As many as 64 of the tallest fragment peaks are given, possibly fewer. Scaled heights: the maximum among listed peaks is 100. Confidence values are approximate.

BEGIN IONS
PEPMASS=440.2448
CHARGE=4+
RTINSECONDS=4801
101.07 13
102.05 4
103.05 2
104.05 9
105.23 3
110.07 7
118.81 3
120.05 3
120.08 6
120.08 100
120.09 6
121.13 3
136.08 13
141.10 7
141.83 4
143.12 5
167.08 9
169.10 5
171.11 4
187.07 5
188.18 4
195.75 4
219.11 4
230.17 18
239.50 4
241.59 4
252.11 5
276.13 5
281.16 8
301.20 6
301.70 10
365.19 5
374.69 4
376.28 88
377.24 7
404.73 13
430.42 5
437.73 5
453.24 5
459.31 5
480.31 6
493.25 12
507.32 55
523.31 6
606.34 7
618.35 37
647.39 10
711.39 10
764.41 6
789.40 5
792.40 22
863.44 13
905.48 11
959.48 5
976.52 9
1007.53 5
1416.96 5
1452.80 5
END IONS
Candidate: LNHQLEGLAFQMK[+229.1629]
ID confidence: very strong
Modifications: a TMT 6/10/11-plex tag on K13
Formula: C76[13C]4H129N20[15N]O21S
Monoisotopic mass: 1756.9497 Da
Precursor error: +0.2 ppm
Share of listed intensity explained: 68%
Cleavages seen: 8 of 12
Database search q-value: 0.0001
Taxon: Felis catus
Labelled peaks:
ion	m/z
immonium F	120.08
y(1)	376.28
y(2)	507.32
y(3)-NH3	618.35
b(7)	792.40
cleaved tag	230.17
immonium Q	101.07
b(4)	493.25
b(8)	905.48
immonium M	104.05
b(9)	976.52
immonium H	110.07
b(5)	606.34
a(7)	764.41
int(FQ)	276.13
b(3)	365.19
int(EG)	187.07
int(GL-CO)	143.12
int(NH)	252.11
b(8)^2	453.24
int(GL)	171.11
immonium E	102.05
int(AF)	219.11

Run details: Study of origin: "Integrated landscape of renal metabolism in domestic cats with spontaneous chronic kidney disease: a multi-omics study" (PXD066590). The material is from Felis catus. Sample details: material: kidney medulla. Protease used: trypsin. Spectra were acquired on Orbitrap Fusion Lumos.